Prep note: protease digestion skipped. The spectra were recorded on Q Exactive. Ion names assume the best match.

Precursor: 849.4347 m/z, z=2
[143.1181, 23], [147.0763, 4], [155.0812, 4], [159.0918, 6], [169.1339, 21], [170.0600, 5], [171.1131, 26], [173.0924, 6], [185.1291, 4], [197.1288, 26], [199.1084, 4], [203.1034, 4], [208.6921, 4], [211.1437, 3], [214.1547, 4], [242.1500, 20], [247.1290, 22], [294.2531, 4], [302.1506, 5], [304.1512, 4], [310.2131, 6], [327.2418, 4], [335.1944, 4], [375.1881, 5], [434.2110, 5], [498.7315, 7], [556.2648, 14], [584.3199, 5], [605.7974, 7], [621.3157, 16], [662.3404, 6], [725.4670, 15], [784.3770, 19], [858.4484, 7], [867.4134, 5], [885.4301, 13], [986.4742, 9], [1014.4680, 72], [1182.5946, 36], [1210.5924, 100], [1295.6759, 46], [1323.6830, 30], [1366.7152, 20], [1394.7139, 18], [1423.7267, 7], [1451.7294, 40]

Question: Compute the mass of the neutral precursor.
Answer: Neutral mass: 1696.855 Da; formula: (m/z − 1.00728) × 2.

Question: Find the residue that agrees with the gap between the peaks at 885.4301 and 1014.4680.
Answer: Observed 129.0379, residue mass 129.0426, matched to glutamate (E).

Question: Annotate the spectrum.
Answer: int GL-CO (143.1181); int GP (155.0812); int PV-CO (169.1339); int GL (171.1131); int IA (185.1291); int PV (197.1288); int IAG (242.1500); y2 (247.1290); int FGP (302.1506); y3 (304.1512); int PVI (310.2131); y4 (375.1881); b7-H2O²⁺ (434.2110); b8-H2O²⁺ (498.7315); b9²⁺ (556.2648); b10²⁺ (605.7974); b5 (621.3157); b11²⁺ (662.3404); b6 (784.3770); b7-H2O (867.4134); b7 (885.4301); a8 (986.4742); b8 (1014.4680); a10 (1182.5946); b10 (1210.5924); a11 (1295.6759); b11 (1323.6830); a12 (1366.7152); b12 (1394.7139); b13 (1451.7294)

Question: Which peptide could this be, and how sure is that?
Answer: RFGPYYTEPVIAGLD
Match probability: 99%
Not ruled out: none

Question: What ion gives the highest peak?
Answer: The ion observed at m/z 1210.5924 is b10. It represents the first 10 residues (RFGPYYTEPV), charge 1+.

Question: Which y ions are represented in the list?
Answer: y2, y3 and y4.

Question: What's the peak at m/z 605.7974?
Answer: The ion b10²⁺ gives the peak at m/z 605.7974; it corresponds to the first 10 residues (RFGPYYTEPV), charge 2+.